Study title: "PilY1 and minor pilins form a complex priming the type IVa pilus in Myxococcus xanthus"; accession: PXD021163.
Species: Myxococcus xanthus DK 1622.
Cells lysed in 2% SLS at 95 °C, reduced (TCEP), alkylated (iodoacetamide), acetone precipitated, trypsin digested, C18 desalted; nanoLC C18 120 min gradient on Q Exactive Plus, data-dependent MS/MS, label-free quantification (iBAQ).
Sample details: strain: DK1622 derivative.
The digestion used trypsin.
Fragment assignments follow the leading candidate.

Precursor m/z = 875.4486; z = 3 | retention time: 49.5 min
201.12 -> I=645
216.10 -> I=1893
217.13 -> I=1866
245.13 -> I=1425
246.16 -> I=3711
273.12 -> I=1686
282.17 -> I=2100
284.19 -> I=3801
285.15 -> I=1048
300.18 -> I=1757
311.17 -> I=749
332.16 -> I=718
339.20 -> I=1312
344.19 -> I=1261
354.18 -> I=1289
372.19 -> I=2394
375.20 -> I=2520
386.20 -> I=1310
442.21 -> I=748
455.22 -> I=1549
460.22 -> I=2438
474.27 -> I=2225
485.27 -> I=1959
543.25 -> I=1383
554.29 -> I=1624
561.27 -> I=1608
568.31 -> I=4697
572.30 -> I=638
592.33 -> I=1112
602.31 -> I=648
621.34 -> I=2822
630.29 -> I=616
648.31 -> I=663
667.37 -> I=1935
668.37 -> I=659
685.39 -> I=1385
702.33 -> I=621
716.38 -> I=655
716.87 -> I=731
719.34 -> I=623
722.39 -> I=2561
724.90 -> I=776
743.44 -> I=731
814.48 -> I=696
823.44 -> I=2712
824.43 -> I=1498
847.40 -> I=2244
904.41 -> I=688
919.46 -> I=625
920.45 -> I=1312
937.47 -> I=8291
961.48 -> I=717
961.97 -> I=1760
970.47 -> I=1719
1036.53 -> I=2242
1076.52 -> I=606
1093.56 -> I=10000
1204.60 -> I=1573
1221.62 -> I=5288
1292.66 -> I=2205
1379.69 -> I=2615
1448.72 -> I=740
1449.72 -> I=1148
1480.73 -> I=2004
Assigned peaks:
246.16: y2 +AR
375.20: y3 +E
474.27: y4 +V
621.34: y5 +F
311.17: y5^2
722.39: y6 +T
823.44: y7 +T
937.47: y8 +N
1036.53: y9 +V
1093.56: y10 +G
1221.62: y11 +Q
1292.66: y12 +A
1379.69: y13 +S
1480.73: y14 +T
970.47: y18^2
201.12: b2 +IS
386.20: b4 +QG
485.27: b5 +V
572.30: b6 +S
685.39: b7 +I
919.46: y8-H2O
920.45: y8-NH3
1076.52: y10-NH3
1204.60: y11-NH3
602.31: y11-H2O^2
961.48: y18-H2O^2
961.97: y18-NH3^2
554.29: b6-H2O
667.37: b7-H2O
668.37: b7-NH3
216.10: SQ internal
217.13: PF-CO internal
245.13: PF internal
273.12: SQG internal
285.15: QGV internal
332.16: PFS internal
372.19: SQGV internal
460.22: PFSQ internal
561.27: PFSQT internal
Assignment: ISQGVSIPFSQTSAQGVNTTFVEAR
Confidence: very strong, 99%
Molecular formula: C114H182N32O39
Calculated mass: 2623.3242 Da
Matched intensity: 72%
Cleavages seen: 18 of 24
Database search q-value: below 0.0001
Species: Myxococcus xanthus
Residues the ladder does not order: I1-S2, Q3-G4, P8-Q11, A24-R25